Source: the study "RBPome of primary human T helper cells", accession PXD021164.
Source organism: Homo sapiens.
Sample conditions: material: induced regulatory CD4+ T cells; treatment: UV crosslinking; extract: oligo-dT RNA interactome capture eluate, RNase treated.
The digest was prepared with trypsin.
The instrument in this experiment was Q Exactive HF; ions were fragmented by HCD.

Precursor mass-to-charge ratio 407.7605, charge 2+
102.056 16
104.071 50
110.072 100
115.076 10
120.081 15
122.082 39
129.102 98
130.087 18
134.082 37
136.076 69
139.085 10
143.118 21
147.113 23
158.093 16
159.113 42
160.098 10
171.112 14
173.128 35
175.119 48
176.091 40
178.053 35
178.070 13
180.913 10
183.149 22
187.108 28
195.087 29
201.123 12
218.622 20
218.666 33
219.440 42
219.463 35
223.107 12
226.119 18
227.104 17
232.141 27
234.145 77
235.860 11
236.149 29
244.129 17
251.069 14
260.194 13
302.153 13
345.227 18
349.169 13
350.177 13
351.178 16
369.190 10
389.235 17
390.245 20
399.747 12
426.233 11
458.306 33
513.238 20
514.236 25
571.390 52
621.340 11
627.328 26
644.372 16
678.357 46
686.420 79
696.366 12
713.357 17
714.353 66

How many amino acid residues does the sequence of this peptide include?
A total of 7 residues.

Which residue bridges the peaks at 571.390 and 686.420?
The gap amounts to 115.030; the matching residue is aspartate (D) at residue mass 115.027.

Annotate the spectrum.
158.093 y1-NH3, 175.119 y1, 226.119 b2-H2O, 227.104 b2-NH3, 232.141 y2, 244.129 b2, 345.227 y3, 458.306 y4, 571.390 y5, 686.420 y6

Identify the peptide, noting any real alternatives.
KDILIGR - 0.99

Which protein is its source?
Zinc finger CCCH domain-containing protein 7A (ZC3H7A, Q8IWR0), residues 472 to 478.

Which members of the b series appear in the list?
b2.

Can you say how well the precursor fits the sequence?
Taking 407.7609 as the calculated m/z, the error equals -1.0 ppm.